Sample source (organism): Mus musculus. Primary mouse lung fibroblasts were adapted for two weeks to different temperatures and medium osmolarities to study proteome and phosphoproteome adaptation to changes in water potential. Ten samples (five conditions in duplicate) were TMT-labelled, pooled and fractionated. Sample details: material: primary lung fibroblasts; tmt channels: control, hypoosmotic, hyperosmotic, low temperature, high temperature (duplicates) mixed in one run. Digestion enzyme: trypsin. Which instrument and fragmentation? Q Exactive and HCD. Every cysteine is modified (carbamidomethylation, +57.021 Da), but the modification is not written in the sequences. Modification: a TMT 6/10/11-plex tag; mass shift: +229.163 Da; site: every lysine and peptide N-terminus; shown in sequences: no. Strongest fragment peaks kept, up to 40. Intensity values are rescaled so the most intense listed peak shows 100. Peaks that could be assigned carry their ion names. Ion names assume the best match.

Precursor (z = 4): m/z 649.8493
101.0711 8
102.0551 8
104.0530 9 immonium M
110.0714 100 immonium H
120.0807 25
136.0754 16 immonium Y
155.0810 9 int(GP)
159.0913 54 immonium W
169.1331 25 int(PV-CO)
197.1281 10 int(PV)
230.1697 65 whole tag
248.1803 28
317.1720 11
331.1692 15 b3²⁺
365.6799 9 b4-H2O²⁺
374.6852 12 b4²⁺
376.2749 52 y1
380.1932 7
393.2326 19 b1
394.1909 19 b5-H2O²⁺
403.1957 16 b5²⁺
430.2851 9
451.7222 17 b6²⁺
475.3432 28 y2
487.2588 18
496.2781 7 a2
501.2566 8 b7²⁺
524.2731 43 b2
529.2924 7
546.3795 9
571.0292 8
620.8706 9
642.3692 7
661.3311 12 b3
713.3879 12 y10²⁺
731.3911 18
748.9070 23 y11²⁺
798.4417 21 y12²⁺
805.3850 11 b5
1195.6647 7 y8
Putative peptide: YMHSGPVVAMVWEGLNVVK plus a sodium ion in place of a proton (+21.982 Da), site not determined (confidence 90%)
Precursor neutral mass: 2595.368 Da